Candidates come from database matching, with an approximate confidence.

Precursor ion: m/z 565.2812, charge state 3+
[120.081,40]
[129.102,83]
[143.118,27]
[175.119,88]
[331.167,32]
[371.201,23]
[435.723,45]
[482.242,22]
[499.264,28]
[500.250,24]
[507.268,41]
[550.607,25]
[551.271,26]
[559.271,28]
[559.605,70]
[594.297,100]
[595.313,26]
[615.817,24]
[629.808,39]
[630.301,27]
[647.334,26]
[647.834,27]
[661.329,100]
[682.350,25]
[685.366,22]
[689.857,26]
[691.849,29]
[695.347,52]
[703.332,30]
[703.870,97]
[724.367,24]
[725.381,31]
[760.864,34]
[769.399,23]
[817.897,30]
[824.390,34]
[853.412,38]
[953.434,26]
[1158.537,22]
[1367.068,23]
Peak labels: 175.12 = y1 +R, 507.27 = y4 +AFN, 594.30 = y5 +S, 695.35 = y6 +T, 824.39 = y7 +E, 953.43 = y8 +E, 499.26 = b3 +(cam)-RRE, 371.20 = b5++ +LE, 435.72 = b6++ +E, 500.25 = b7++ +E, 629.81 = b10++ +TSA, 703.33 = b11++ +F, 482.24 = b3-NH3, 724.37 = b5-NH3, 853.41 = b6-NH3, 559.27 = precursor-H2O+++, 559.61 = precursor-NH3+++, 120.08 = immonium F
Sequence: (cam)-RRELEEETSAFNR
Certainty: 65%

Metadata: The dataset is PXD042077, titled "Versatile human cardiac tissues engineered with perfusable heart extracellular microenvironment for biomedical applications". Species sampled: Sus scrofa domesticus. Sample details: material: decellularized heart extracellular matrix hydrogel. The digest was prepared with trypsin. MS instrument: Q Exactive HF | fragmentation: HCD.